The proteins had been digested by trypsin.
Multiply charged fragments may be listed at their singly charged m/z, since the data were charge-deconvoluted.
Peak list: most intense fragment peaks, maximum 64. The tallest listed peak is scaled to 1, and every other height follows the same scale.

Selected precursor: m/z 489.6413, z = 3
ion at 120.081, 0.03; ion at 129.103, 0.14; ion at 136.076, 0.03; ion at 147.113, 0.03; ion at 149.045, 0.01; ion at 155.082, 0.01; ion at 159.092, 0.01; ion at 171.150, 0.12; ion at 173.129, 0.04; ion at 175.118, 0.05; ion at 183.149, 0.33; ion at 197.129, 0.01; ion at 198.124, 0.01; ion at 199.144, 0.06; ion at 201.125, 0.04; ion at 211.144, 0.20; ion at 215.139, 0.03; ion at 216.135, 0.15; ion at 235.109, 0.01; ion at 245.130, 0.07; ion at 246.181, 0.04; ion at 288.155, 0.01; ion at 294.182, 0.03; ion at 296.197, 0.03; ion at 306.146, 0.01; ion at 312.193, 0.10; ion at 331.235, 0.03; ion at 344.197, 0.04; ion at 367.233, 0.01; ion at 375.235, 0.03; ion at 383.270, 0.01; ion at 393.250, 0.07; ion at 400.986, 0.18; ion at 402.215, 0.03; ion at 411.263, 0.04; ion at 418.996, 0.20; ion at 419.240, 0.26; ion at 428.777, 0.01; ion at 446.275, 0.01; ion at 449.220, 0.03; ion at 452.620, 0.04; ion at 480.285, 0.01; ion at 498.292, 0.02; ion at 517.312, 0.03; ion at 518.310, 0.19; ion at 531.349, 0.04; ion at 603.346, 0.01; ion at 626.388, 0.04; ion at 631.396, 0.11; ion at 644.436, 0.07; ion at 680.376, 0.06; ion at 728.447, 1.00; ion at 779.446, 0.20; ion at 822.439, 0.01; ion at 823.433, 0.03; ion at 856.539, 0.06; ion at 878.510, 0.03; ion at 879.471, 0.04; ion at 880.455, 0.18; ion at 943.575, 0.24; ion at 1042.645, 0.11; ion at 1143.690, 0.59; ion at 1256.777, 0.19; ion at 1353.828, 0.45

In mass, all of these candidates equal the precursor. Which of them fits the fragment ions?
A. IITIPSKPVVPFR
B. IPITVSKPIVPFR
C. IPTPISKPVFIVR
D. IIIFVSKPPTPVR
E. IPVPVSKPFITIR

B (IPITVSKPIVPFR). Matches (b and y ions) = 4 for A, 13 for B, 5 for C, 2 for D and 4 for E.

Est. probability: 0.99
Peaks accounted for: 120.081 imm(F), 173.129 internal TV-CO, 175.118 y1, 183.149 a2, 197.129 internal VP, 198.124 internal SK-H2O, 201.125 internal TV, 211.144 b2, 215.139 internal IT, 216.135 internal SK, 245.130 internal PF, 288.155 internal TVS, 294.182 internal PIT-H2O, 312.193 internal PIT, 344.197 internal VPF, 402.215 y3-NH3, 411.263 internal PITV, 419.240 y3, 428.777 y7++, 498.292 internal PITVS, 518.310 y4, 626.388 internal PITVSK, 631.396 y5, 728.447 y6, 856.539 y7, 943.575 y8, 1042.645 y9, 1143.690 y10, 1256.777 y11, 1353.828 y12